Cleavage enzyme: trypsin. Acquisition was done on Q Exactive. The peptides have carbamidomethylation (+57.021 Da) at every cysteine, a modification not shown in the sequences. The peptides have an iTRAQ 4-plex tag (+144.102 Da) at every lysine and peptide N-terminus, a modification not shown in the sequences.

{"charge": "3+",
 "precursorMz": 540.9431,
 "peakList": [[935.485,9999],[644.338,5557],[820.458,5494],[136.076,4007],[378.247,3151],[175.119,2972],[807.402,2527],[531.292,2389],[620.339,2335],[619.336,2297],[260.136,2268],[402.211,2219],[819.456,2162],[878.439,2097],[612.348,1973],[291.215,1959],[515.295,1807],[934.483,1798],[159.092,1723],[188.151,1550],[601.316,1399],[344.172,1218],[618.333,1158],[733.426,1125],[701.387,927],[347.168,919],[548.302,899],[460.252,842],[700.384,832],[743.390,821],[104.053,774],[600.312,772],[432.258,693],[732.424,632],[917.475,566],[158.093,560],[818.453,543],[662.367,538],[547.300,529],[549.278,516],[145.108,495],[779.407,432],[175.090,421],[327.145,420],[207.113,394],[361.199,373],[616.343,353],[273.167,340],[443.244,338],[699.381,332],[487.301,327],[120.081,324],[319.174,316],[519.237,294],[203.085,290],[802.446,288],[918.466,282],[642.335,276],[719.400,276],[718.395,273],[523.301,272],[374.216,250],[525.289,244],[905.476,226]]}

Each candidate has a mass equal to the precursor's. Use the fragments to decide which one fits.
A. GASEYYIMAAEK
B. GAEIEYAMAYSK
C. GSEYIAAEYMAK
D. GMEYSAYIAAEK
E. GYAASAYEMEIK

It is B, GAEIEYAMAYSK. In terms of matched b and y ions, the counts are 2 for A, 10 for B, 1 for C, 1 for D and 1 for E.

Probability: 99%
Interpreted peaks:
ion	m/z
y(1)	291.215
y(2)	378.247
y(4)	612.348
y(5)	743.390
b(2)	273.167
b(3)	402.211
b(4)	515.295
b(5)	644.338
b(6)	807.402
b(7)	878.439
y(3)-H2O	523.301
a(3)	374.216
a(4)	487.301
a(5)	616.343
a(6)	779.407
immonium M	104.053
immonium Y	136.076
intact tag	145.108